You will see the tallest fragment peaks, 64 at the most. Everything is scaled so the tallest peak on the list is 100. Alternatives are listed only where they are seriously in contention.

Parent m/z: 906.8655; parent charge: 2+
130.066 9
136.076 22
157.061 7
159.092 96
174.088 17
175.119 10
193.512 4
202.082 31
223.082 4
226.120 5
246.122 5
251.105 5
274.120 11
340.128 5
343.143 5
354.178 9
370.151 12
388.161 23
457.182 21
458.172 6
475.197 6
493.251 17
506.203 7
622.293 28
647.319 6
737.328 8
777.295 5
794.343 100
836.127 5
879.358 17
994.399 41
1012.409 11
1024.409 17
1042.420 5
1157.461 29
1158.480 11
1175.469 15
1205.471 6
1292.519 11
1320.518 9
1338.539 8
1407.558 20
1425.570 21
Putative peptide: NSWSYYW(+31.99)GDEGNFR (confidence 0.90)
Modifications: dioxidation on W7
Chemical formula: C82H101N21O27
Mass error: -0.6 ppm
Share of listed intensity explained: 80%
Cleavages seen: 10 of 13
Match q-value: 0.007
Protein: Serine-repeat antigen protein 6 (SERA6, Q9TY96)
Precursor neutral mass: 1811.716 Da
Marked peaks: 794.343 (y7); 159.092 (Imm-W); 994.399 (y8-H2O); 202.082 (b2); 1157.461 (y9-H2O); 622.293 (y5); 388.161 (b3); 136.076 (Imm-Y); 1425.570 (y11); 457.182 (b4-H2O); 1407.558 (y11-H2O); 174.088 (a2); 493.251 (y4); 1175.469 (y9); 370.151 (b3-H2O); 1012.409 (y8); 274.120 (int SW); 175.119 (y1); 1320.518 (y10-H2O); 737.328 (y6); 1338.539 (y10); 475.197 (b4); 458.172 (b4-NH3); 246.122 (int SW-CO)

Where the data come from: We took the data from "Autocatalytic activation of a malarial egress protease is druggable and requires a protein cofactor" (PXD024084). Origin (species): Plasmodium falciparum 3D7. Recorded for this sample: material: schizonts (in human erythrocytes); extract: anti-HA immunoprecipitate, SDS-PAGE gel band; fraction: gel band H. The digesting enzyme was trypsin. MS/MS on Orbitrap Fusion Lumos, fragmentation by HCD.